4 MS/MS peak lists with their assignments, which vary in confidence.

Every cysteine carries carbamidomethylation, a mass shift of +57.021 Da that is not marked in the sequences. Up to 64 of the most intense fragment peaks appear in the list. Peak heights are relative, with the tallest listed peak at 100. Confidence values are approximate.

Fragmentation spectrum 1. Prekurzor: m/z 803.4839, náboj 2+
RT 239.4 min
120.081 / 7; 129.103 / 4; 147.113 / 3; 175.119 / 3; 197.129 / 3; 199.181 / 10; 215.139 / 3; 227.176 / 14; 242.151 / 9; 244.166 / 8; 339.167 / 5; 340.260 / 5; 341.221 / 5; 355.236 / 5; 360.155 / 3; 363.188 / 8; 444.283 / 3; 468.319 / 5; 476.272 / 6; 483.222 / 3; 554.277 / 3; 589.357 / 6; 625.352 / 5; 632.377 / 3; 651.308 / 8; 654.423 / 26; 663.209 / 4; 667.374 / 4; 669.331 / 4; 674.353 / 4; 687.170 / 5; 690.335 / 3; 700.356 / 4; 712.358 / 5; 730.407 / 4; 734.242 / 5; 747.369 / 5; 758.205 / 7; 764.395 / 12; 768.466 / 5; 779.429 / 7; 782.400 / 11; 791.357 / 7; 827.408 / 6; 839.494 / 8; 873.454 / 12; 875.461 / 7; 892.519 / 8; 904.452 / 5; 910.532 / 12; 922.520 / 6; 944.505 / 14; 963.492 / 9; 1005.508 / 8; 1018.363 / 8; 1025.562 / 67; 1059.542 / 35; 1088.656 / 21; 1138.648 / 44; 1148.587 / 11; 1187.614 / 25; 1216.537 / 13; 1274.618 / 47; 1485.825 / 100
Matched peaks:
m/z 147.113: y1
m/z 244.166: y2
m/z 444.283: y4
m/z 654.423: y6
m/z 768.466: y7
m/z 839.494: y8
m/z 910.532: y9
m/z 1025.562: y10
m/z 1138.648: y11
m/z 227.176: b2
m/z 340.260: b3
m/z 468.319: b4
m/z 129.103: y1-H2O
m/z 892.519: y9-H2O
m/z 199.181: a2
m/z 355.236: internal LLQ
Candidates, best first:
- LLLQIDAANPLSLPK - confident
Modified residues: none | Molecular formula: C74H128N18O21 | Calculated mass: 1604.9501 Da | Backbone bonds with an ion: 11 of 14 | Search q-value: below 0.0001 | Measured neutral mass: 1604.953 Da

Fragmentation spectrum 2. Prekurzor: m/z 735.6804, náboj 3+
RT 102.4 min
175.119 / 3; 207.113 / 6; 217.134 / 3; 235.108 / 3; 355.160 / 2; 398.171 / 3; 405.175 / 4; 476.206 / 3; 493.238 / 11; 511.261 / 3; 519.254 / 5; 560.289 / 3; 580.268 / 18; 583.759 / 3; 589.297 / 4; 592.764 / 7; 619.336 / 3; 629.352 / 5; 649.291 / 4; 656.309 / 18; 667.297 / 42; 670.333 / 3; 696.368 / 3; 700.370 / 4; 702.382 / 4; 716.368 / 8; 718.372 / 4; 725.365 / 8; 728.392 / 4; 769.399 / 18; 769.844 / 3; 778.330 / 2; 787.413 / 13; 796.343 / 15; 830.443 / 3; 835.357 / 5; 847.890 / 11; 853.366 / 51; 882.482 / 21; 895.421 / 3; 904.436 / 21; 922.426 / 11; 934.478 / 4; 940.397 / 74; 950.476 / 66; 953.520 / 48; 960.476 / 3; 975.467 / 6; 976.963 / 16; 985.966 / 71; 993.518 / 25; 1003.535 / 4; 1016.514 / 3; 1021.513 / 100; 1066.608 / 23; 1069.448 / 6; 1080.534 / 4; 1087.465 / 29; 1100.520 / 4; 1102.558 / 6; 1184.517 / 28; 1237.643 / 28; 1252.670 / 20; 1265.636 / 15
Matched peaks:
m/z 175.119: y1
m/z 493.238: y5
m/z 580.268: y6
m/z 667.297: y7
m/z 796.343: y8
m/z 853.366: y9
m/z 940.397: y10
m/z 1087.465: y11
m/z 1184.517: y12
m/z 592.764: y12++
m/z 769.844: y16++
m/z 847.890: y17++
m/z 904.436: y18++
m/z 985.966: y19++
m/z 235.108: b2
m/z 398.171: b3
m/z 511.261: b4
m/z 950.476: b8
m/z 1021.513: b9
m/z 1265.636: b11
m/z 476.206: y5-NH3
m/z 649.291: y7-H2O
m/z 778.330: y8-H2O
m/z 835.357: y9-H2O
m/z 1069.448: y11-H2O
m/z 583.759: y12-H2O++
m/z 895.421: y18-H2O++
m/z 976.963: y19-H2O++
m/z 207.113: a2
m/z 993.518: a9
m/z 1237.643: a11
m/z 355.160: internal PGEA
Candidates, best first:
- SFYLRPGEAPFSGESSGSSSR - confident
Modified residues: none | Molecular formula: C95H141N27O34 | Calculated mass: 2204.0134 Da | Backbone bonds with an ion: 14 of 20 | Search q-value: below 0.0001 | Measured neutral mass: 2204.019 Da
Likely also present: AFGEIALIHNTER [z=2] - b4 405.175, y4 519.254, b6 589.297, y5 656.309, b7 702.382, y6 769.399, y7 882.482, y8 953.520, y9 1066.608, y11 1252.670

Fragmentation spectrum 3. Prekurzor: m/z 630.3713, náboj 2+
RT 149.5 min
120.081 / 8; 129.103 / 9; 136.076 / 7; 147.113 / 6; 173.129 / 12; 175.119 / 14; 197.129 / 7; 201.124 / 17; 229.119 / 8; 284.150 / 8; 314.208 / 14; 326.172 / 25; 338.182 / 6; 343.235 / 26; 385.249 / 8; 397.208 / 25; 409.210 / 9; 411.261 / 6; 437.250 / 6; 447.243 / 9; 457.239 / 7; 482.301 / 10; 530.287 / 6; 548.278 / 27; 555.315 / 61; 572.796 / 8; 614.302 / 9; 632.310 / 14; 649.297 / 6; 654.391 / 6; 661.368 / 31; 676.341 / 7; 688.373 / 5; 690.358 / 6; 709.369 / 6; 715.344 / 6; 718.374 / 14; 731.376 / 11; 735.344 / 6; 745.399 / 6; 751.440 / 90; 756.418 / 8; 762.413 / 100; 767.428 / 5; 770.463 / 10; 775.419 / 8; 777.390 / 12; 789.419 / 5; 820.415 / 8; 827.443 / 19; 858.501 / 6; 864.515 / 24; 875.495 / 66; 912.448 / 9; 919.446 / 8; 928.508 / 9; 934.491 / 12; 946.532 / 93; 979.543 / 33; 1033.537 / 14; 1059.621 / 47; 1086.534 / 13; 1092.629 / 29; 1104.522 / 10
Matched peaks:
m/z 175.119: y1
m/z 548.278: y5
m/z 661.368: y6
m/z 762.413: y7
m/z 875.495: y8
m/z 946.532: y9
m/z 1059.621: y10
m/z 201.124: b2
m/z 314.208: b3
m/z 385.249: b4
m/z 173.129: a2
Candidates, best first:
- SLLALTLTSQGR - confident
Modified residues: none | Molecular formula: C54H98N16O18 | Calculated mass: 1258.7245 Da | Backbone bonds with an ion: 7 of 11 | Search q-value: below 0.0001 | Measured neutral mass: 1258.728 Da
Likely also present: APLDIPVPDPVK [z=2] - y1 147.113, y3 343.235, b4 397.208, y5 555.315, y7 751.440, y8 864.515, y9 979.543, y10 1092.629

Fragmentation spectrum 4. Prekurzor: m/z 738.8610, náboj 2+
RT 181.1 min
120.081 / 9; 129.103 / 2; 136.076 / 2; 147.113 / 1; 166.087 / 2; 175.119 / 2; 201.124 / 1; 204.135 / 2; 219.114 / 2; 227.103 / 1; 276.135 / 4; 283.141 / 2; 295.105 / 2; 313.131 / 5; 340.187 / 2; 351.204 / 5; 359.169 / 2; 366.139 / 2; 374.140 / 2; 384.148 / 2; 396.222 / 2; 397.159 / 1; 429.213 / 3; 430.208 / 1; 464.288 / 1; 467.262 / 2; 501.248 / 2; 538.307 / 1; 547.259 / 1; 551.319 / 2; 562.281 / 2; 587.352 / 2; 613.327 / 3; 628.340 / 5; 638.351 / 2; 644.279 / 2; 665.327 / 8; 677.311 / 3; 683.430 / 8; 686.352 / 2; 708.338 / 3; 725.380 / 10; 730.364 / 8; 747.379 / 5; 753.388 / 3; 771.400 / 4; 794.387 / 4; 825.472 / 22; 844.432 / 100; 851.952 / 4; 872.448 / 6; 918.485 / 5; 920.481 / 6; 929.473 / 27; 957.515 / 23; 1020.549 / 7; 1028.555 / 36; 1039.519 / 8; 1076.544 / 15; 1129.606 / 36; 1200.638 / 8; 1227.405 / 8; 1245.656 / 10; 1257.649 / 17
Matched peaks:
m/z 147.113: y1
m/z 204.135: y2
m/z 351.204: y3
m/z 464.288: y4
m/z 551.319: y5
m/z 638.351: y6
m/z 725.380: y7
m/z 872.448: y8
m/z 929.473: y9
m/z 1076.544: y10
m/z 129.103: y1-H2O
m/z 384.148: b4-NH3
m/z 120.081: immonium F
Candidates, best first:
- QNSAFGFSSSIFGK - tentative
- QNSAFGFSSSLFGK - tentative
Measured neutral mass: 1475.707 Da

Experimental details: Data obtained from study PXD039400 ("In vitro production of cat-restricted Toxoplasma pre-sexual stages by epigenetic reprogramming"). The study covers Homo sapiens and Toxoplasma gondii RH. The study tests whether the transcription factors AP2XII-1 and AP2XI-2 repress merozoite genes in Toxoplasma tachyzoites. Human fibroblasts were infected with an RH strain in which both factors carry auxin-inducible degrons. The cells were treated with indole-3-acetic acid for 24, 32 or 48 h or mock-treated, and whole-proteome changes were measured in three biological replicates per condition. Sample conditions: strain: RH AP2XII-1 mAID / AP2XI-2 mAID; material: infected human foreskin fibroblast cells; genotype: AP2XII-1 and AP2XI-2 conditional double knockdown (auxin-inducible degron); treatment: indole-3-acetic acid (AP2 depletion); time: 48 h; medium: DMEM with 10% fetal bovine serum. Protease used: trypsin. MS/MS acquired on Q Exactive HF.